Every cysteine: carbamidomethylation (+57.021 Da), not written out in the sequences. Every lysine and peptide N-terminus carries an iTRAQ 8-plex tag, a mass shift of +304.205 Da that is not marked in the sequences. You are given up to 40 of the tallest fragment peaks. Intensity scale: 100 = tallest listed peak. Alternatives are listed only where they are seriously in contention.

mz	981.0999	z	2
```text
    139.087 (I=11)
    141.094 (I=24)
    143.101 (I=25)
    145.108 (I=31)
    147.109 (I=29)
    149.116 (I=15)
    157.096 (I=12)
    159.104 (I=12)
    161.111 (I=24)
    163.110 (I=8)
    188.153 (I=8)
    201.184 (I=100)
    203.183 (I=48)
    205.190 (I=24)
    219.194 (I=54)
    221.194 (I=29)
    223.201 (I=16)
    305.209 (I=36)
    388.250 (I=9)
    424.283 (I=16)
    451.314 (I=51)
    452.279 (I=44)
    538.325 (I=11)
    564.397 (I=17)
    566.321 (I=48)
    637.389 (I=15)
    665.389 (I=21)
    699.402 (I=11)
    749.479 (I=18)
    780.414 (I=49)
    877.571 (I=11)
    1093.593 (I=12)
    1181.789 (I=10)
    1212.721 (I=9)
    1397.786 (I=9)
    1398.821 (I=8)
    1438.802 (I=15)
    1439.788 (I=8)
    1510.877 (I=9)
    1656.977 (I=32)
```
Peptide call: FNVDKGQIK 0.99
Mods: only the fixed ones; Formula: C68[13C]21H149N22[15N]3O23; Calculated mass: 1960.1874 Da; Precursor error: -1.1 ppm; Matched intensity: 40%; Cleavages seen: 7 of 8; Protein: Uncharacterized protein (PHATRDRAFT_50236, B7GDE6); Residues: 62-70; Species: Phaeodactylum tricornutum; Neutral mass: 1960.185 Da
Fragment annotation: whole tag at 305.209 | a1+ at 424.283 | y1+ at 451.314 | b1+ at 452.279 | a2+ at 538.325 | y2+ at 564.397 | b2+ at 566.321 | a3+ at 637.389 | b3+ at 665.389 | b7++ at 699.402 | y4+ at 749.479 | b4+ at 780.414 | y5+ at 1181.789 | b5+ at 1212.721 | b7+ at 1397.786 | b8+ at 1510.877

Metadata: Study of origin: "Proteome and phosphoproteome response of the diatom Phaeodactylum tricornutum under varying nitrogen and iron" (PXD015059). The sample derives from Phaeodactylum tricornutum. The sample: material: cells. Protein digestion was performed with trypsin. Spectra were acquired on LTQ Orbitrap Velos.